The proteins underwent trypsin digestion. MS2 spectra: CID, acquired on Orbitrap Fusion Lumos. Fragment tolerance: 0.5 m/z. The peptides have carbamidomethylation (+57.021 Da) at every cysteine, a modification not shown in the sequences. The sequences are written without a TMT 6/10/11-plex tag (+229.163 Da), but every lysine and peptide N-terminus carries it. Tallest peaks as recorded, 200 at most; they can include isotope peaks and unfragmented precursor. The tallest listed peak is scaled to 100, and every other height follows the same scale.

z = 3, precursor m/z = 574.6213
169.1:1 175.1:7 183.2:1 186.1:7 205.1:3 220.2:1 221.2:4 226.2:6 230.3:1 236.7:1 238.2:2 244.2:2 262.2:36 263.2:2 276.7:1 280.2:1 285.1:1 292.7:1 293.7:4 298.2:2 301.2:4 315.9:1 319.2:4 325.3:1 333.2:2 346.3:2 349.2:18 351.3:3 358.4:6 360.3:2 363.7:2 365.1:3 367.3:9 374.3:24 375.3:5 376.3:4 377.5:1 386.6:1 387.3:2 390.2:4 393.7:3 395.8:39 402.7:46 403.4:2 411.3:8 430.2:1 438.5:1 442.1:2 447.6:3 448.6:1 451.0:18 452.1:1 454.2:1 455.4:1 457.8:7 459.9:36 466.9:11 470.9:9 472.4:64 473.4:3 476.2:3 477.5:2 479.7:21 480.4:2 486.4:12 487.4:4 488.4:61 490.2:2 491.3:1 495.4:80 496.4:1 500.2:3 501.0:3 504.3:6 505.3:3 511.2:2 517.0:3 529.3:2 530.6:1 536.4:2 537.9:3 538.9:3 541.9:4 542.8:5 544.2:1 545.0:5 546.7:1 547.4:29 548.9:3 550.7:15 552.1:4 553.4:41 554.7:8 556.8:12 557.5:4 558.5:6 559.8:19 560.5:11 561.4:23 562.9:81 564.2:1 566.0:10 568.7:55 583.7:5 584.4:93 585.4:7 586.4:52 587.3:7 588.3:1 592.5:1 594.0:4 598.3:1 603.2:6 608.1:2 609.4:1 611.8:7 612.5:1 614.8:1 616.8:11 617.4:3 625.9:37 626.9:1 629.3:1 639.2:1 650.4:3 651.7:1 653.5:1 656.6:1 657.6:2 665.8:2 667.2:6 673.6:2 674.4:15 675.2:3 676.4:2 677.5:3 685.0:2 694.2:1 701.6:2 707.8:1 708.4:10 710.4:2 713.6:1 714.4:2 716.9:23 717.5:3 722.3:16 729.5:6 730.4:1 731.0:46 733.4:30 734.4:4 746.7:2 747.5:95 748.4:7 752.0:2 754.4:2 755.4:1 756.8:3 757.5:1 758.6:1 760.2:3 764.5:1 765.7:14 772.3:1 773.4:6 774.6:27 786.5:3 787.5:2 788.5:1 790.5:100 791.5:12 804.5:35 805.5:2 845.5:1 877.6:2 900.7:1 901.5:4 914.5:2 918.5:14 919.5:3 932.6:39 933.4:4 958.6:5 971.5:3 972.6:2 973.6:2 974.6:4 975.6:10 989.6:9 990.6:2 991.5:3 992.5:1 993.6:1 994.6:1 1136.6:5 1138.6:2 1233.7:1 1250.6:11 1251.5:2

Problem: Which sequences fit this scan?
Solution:
  AGPEYGQGM[Oxidation]NPISR 99%

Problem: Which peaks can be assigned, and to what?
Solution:
mz,ion
790.5,y_7
747.5,b_5
584.4,b_4
495.4,b_8^2
472.4,y_4
488.4,y_9^2
586.4,y_5
402.7,b_6^2
731.0,b_12^2
395.8,y_7^2
932.6,b_7
625.9,b_10^2
459.9,y_8^2
262.2,y_2
804.5,b_6
733.4,y_6
774.6,b_13^2
374.3,b_5^2
559.8,b_9-H2O^2
451.0,y_8-H2O^2
918.5,y_8
486.4,b_8-H2O^2
791.5,y_7+i
616.8,b_10-H2O^2
1250.6,b_10
466.9,b_7^2
975.6,y_9
989.6,b_8
367.3,y_6^2
585.4,b_4+i
748.4,b_5+i
587.3,y_5+i
175.1,y_1
729.5,b_5-H2O
1136.6,b_9
933.4,b_7+i
301.2,b_1
734.4,y_6+i
786.5,b_6-H2O
473.4,y_4+i
919.5,y_8+i
914.5,b_7-H2O
990.6,b_8+i
244.2,y_2-H2O
805.5,b_6+i
1251.5,b_10+i
787.5,b_6-H2O+i
730.4,b_5-H2O+i

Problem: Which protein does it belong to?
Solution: Double-stranded RNA-binding protein Staufen homolog 2 (STAU2, Q9NUL3), residues 298 to 311.

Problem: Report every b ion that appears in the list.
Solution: b1, b4, b5, b6, b7, b8, b9, b10, b12 and b13.